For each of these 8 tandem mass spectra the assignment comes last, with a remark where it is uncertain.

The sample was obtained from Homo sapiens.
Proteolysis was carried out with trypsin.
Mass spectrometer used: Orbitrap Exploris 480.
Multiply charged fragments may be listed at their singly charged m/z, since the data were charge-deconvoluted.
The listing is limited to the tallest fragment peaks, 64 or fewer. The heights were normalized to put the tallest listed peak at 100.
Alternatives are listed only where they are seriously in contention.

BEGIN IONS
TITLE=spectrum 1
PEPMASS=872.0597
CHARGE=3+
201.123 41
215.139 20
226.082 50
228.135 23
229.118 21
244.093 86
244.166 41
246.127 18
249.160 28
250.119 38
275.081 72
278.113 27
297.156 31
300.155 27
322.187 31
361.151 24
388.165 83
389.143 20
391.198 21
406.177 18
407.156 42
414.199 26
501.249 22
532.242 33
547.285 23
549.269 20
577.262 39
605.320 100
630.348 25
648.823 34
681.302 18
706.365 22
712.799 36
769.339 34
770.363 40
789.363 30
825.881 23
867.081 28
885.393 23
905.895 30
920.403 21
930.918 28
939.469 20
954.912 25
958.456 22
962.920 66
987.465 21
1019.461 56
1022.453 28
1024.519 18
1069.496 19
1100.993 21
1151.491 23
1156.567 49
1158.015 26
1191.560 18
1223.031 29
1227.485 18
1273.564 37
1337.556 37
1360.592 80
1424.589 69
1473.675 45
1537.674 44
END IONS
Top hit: AVENYINC[+57.0215]LLSGEEHDM[+15.9949]W[+15.9949]VFR (confidence 75%)
Fragment ions:
ion	m/z
y2	322.187
y5	770.363
y6	885.393
y7	1022.453
y8	1151.491
y10	1337.556
y11	1424.589
y11 2+	712.799
y12	1537.674
y12 2+	769.339
y13 2+	825.881
y14 2+	905.895
y15 2+	962.920
y16 2+	1019.461
y17 2+	1100.993
y18 2+	1158.015
b3	300.155
b4	414.199
b5	577.262
y4-H2O	605.320
y5-CH4SO	706.365
y7-CH4SO	958.456
y10-CH4SO	1273.564
y11-CH4SO	1360.592
y12-CH4SO	1473.675
y15-CH4SO 2+	930.918
y16-CH4SO 2+	987.465
a5	549.269
int. INC[+57.0215]	388.165
int. ENY-H2O	389.143
int. NYI	391.198
int. ENY	407.156
int. INC[+57.0215]L	501.249

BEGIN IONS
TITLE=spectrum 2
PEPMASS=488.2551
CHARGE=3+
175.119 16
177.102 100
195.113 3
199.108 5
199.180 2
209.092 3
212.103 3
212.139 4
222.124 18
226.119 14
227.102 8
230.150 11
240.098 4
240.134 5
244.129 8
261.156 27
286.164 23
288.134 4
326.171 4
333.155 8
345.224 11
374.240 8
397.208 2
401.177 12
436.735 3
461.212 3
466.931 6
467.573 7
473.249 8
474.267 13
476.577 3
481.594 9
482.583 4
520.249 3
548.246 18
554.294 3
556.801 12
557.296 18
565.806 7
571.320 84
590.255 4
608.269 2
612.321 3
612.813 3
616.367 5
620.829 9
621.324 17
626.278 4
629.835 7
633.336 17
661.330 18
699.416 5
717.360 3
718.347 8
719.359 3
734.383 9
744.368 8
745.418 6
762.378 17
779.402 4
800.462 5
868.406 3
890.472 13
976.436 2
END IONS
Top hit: [+57.0215]-FQQEKEELINK (confidence 90%)
Error: -2.0 ppm
Cleavages seen: 9 of 10
Fragment ions:
ion	m/z
y2	261.156
y3	374.240
y5	616.367
y9 2+	565.806
y10 2+	629.835
b2	333.155
b3	461.212
b4	590.255
b5	718.347
b7	976.436
y2-NH3	244.129
y9-H2O 2+	556.801
y9-NH3 2+	557.296
y10-H2O 2+	620.829
y10-NH3 2+	621.324
a1	177.102
precursor-NH3 3+	482.583

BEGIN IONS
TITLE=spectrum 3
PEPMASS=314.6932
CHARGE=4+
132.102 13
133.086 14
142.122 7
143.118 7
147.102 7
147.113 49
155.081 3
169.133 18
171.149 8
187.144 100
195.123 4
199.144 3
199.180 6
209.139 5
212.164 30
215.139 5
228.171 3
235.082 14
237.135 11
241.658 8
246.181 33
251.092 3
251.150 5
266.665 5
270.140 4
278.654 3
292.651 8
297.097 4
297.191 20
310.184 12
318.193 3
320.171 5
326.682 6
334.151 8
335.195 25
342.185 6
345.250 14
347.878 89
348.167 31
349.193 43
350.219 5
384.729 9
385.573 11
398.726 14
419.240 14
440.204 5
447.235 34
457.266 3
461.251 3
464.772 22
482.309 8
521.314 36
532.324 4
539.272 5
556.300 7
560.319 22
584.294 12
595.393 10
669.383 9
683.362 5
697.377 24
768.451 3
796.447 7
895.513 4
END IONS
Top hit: TILN[-17.0265]HVLHVVK (confidence 70%)
Fragment ions:
ion	m/z
y1	147.113
y2	246.181
y3	345.250
y4	482.309
y4 2+	241.658
y5	595.393
y8 2+	464.772
y8 3+	310.184
y9 2+	521.314
y9 3+	347.878
y10 3+	385.573
b2	215.139
y2-H2O	228.171
a2	187.144
int. VV-CO	171.149
int. VV	199.144
int. HV-CO	209.139
int. N[-17.0265]H	235.082
int. HV	237.135
int. LH	251.150
int. N[-17.0265]HV	334.151
int. LN[-17.0265]H	348.167
int. HVL	350.219
int. LN[-17.0265]HV	447.235
int. ILN[-17.0265]H	461.251

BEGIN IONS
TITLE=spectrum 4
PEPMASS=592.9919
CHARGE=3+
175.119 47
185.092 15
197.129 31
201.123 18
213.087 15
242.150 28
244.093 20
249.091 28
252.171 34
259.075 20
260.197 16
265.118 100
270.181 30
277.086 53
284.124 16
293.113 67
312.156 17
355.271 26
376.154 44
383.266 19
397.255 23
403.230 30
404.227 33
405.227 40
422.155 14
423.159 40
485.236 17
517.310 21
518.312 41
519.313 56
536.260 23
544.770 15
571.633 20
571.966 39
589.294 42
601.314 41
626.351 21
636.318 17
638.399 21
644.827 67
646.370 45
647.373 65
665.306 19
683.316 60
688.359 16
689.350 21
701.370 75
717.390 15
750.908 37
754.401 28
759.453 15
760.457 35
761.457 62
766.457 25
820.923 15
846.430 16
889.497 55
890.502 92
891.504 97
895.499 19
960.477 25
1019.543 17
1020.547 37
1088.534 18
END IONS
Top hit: K[+27.9949]LIQDQQEQIQHLK (confidence 40%)
Fragment ions:
ion	m/z
y2	260.197
y3	397.255
y5	638.399
y6	766.457
y7	895.499
b2	270.181
b3	383.266
b5	626.351
b2-H2O	252.171
a3	355.271

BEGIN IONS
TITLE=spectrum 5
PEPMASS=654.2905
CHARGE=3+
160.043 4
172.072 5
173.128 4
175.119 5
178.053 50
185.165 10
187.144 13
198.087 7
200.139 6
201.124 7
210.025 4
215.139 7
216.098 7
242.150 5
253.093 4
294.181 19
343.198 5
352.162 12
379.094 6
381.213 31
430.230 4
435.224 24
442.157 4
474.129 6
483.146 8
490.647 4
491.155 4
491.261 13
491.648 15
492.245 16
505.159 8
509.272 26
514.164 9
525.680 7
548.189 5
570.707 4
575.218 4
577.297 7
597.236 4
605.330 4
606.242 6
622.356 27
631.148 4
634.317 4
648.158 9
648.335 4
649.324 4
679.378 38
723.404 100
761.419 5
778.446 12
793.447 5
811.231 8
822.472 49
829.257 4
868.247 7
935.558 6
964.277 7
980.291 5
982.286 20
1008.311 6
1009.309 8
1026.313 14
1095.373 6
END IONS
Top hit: VDHTGEYGNLVTIQSFK and an iron(III) ion in place of three protons (+52.911 Da), position not fixed by the fragments (confidence 90%)
Fragment ions:
ion	m/z
y2	294.181
y3	381.213
y4	509.272
y5	622.356
y6	723.404
y7	822.472
y8	935.558
b3	352.162
b9	1026.313
y4-H2O	491.261
y4-NH3	492.245
y5-NH3	605.330
b9-H2O	1008.311
int. GN	172.072
int. VT-CO	173.128
int. TI-CO	187.144
int. QS-H2O	198.087
int. VT	201.124
int. TI	215.139
int. QS	216.098
int. IQ	242.150
int. DH	253.093
int. TIQ	343.198
int. TIQS	430.230
b9-H2O isotope	1009.309

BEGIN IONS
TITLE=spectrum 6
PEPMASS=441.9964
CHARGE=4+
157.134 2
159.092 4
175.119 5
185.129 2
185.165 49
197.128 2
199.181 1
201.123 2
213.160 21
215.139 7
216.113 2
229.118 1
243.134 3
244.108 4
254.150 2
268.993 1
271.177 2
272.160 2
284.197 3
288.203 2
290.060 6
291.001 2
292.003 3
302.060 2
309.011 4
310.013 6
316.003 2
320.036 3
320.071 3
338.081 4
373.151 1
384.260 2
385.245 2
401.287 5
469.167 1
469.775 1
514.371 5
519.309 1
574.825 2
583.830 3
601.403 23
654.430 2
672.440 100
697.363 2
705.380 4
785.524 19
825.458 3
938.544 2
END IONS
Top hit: IELGWEVIKDH[+57.0215]LQK (confidence 30%)
Fragment ions:
ion	m/z
y5	697.363
y6	825.458
y7	938.544
y7 2+	469.775
y8 2+	519.309
y9 2+	583.830
y11 2+	705.380
b2	243.134
y9-H2O 2+	574.825
a2	215.139
immonium W	159.092

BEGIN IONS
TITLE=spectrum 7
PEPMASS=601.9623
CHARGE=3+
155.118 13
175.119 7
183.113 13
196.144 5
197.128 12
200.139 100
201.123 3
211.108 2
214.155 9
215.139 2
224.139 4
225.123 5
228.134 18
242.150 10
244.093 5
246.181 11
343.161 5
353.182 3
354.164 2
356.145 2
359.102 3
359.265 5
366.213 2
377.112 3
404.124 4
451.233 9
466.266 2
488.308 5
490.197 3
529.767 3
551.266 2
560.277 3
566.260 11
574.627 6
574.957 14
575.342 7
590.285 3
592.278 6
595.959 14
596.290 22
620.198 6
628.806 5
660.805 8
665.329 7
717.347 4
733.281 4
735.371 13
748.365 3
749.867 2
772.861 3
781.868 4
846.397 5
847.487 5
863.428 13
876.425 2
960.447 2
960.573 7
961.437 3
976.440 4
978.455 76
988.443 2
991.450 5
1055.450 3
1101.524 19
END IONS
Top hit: QLELHKDQM[+15.9949]VDIM[+31.9898]R (confidence 85%)
Error: -0.2 ppm
Cleavages seen: 9 of 13
Fragment ions:
ion	m/z
y1	175.119
y3	451.233
y4	566.260
y5	665.329
y8	1055.450
y9 2+	592.278
y10 2+	660.805
y11 2+	717.347
y12 2+	781.868
b2	242.150
y6-CH4SO	748.365
y7-CH4SO	876.425
y8-CH4SO	991.450
y9-CH4SO 2+	560.277
y10-CH4SO 2+	628.806
y12-CH4SO 2+	749.867
y12-H2O 2+	772.861
b2-H2O	224.139
b2-NH3	225.123
b3-H2O	353.182
b3-NH3	354.164
b4-H2O	466.266
b6-H2O 2+	366.213
a2	214.155
precursor-H2O 3+	595.959
precursor-NH3 3+	596.290
int. DQM[+15.9949]V	490.197

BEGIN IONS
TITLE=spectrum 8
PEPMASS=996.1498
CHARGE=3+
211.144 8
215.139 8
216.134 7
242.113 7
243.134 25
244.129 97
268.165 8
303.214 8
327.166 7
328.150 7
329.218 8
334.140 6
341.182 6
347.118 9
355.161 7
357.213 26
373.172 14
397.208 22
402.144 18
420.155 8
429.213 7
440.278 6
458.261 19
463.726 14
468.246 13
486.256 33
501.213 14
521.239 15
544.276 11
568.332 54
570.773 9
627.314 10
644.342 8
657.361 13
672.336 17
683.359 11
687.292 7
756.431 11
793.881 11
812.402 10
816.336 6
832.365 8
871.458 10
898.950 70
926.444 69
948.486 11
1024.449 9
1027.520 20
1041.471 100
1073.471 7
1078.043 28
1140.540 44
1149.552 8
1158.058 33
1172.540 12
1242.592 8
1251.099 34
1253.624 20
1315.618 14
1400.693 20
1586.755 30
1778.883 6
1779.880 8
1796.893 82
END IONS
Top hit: SGVLEWC[+57.0215]TGTVPIGEFLVN[+0.9840]NEDGAHKR (confidence 98%)
Error: -0.5 ppm
Cleavages seen: 19 of 26
Fragment ions:
ion	m/z
y2	303.214
y3	440.278
y5	568.332
y6	683.359
y7	812.402
y8	926.444
y8 2+	463.726
y9	1041.471
y9 2+	521.239
y10	1140.540
y10 2+	570.773
y11	1253.624
y11 2+	627.314
y14 2+	793.881
y16	1796.893
y16 2+	898.950
y17 2+	948.486
y19 2+	1027.520
y20 2+	1078.043
y21 2+	1158.058
y22 2+	1251.099
y23 2+	1315.618
b3	244.129
b4	357.213
b5	486.256
b6	672.336
b7	832.365
b13	1400.693
b15	1586.755
y9-NH3	1024.449
y16-H2O	1778.883
y16-NH3	1779.880
y21-NH3 2+	1149.552
y22-NH3 2+	1242.592
b5-H2O	468.246
b10-H2O	1073.471
b11-H2O	1172.540
a3	216.134
a4	329.218
a5	458.261
a6	644.342
int. PI	211.144
int. LE-CO	215.139
int. LE	243.134
int. PIG	268.165
int. GEF	334.140
int. WC[+57.0215]	347.118
int. PIGE	397.208
int. C[+57.0215]TGT	420.155
int. LEW	429.213
int. PIGEF	544.276
int. PIGEFL	657.361